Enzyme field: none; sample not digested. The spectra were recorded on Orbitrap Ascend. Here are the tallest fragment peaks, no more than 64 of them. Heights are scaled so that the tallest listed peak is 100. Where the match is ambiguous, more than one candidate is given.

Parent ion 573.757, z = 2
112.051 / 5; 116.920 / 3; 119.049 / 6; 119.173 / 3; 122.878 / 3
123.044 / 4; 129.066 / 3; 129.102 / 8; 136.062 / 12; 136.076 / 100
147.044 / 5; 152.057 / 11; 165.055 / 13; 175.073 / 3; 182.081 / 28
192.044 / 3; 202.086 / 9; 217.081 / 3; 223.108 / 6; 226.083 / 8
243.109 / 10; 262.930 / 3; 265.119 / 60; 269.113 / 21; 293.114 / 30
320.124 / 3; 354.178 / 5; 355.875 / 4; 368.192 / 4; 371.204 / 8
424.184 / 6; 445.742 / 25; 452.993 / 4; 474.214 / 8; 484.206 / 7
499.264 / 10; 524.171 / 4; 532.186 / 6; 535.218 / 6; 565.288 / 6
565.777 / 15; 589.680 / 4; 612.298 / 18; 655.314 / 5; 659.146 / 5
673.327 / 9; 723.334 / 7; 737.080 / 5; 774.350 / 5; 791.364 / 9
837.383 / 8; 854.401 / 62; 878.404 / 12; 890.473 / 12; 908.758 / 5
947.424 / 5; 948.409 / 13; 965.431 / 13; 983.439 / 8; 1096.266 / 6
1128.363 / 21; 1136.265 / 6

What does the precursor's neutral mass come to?
The expression (m/z − 1.00728) × 2 evaluates to 1145.499 Da.

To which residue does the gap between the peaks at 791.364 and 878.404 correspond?
Gap of 87.040 observed, consistent with residue mass 87.032 for serine (S).

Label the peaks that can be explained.
136.076 (Imm-Y), 854.401 (y7), 265.119 (a2), 293.114 (b2), 182.081 (y1), 269.113 (y2), 612.298 (y5), 965.431 (b8), 948.409 (b8-NH3), 878.404 (b7), 499.264 (int. NQKQ), 243.109 (int. NQ), 791.364 (b6), 474.214 (b8-H2O 2+), 837.383 (y7-NH3), 371.204 (int. NQK), 983.439 (y8), 484.206 (y4), 723.334 (y6-NH3), 535.218 (b4), 774.350 (b6-NH3), 947.424 (b8-H2O), 175.073 (int. SS)

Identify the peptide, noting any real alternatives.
{"YENQKQSSY": "99%"}

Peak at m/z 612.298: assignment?
m/z 612.298 is assigned as y5, that is, the last 5 residues (KQSSY), charge 1+.

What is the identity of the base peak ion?
m/z 136.076 = Imm-Y; the immonium ion of tyrosine.

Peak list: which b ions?
b2, b4, b6, b7 and b8.

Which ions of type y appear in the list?
y1, y2, y4, y5, y7 and y8.